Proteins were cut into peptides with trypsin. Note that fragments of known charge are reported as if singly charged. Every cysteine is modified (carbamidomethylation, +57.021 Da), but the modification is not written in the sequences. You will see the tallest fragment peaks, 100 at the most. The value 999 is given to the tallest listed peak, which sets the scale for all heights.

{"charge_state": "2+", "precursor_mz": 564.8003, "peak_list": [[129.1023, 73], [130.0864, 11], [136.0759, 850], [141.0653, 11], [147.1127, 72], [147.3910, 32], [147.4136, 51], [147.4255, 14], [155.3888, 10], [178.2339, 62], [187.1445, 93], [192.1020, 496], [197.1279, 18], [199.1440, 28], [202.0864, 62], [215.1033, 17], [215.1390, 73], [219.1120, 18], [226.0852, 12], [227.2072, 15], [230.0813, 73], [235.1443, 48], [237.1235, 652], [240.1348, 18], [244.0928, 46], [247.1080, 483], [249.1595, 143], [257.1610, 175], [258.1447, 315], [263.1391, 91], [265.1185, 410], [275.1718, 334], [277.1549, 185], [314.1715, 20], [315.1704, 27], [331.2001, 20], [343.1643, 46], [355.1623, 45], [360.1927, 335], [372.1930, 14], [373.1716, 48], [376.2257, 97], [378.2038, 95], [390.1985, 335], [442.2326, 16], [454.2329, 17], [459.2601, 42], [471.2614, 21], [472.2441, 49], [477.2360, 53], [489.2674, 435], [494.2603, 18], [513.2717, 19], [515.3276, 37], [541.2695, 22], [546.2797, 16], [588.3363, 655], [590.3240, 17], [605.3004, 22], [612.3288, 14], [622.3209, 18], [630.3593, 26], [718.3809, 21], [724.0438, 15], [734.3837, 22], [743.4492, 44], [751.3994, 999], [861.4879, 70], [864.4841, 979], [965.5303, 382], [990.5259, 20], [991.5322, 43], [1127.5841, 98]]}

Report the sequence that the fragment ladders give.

The uncharged mass of the precursor at m/z 564.8003 (2+) is 1127.586 Da.

With water plus a proton (19.018) as the starting point, the y ladder from the C-terminus reads:
y1 147.1127: +128.0949 = K
y2 275.1718: +128.0591 = Q
y3 390.1985: +115.0267 = D
y4 489.2674: +99.0689 = V
y5 588.3363: +99.0689 = V
y6 751.3994: +163.0631 = Y
y7 864.4841: +113.0847 = L/I
y8 965.5303: +101.0462 = T
The gap from the last y ion to the whole peptide (MH+) is 163.06, which corresponds to Y

Series: b; read from: N-terminus; start: a proton (1.007):
b2 265.1185: +264.1112 = a gap consistent with T + Y
b3 378.2038: +113.0853 = L/I
b4 541.2695: +163.0657 = Y

YTLYVVDQK is the matched peptide, and its calculated mass is 1127.586 Da. Note that the steps do not separate L from I.

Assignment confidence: confident, 99%
Ion assignments: y6 at 751.3994, y7 at 864.4841, immonium Y at 136.0759, y5 at 588.3363, a2 at 237.1235, b2-H2O at 247.1080, y4 at 489.2674, b2 at 265.1185, y8 at 965.5303, b3-H2O at 360.1927, y3 at 390.1985, y2 at 275.1718, y2-NH3 at 258.1447, LY internal at 277.1549, y2-H2O at 257.1610, LY-CO internal at 249.1595, LYV internal at 376.2257, b3 at 378.2038, TL-CO internal at 187.1445, YV internal at 263.1391, TL internal at 215.1390, y1-H2O at 129.1023, y1 at 147.1127, YVVD internal at 477.2360, y4-NH3 at 472.2441, YV-CO internal at 235.1443, y3-NH3 at 373.1716, VDQ internal at 343.1643, DQ internal at 244.0928, VV internal at 199.1440, b4 at 541.2695, y4-H2O at 471.2614, VVD internal at 314.1715, a4 at 513.2717, b5-H2O at 622.3209, TL-H2O internal at 197.1279, VD internal at 215.1033, VVDQ internal at 442.2326, y1-NH3 at 130.0864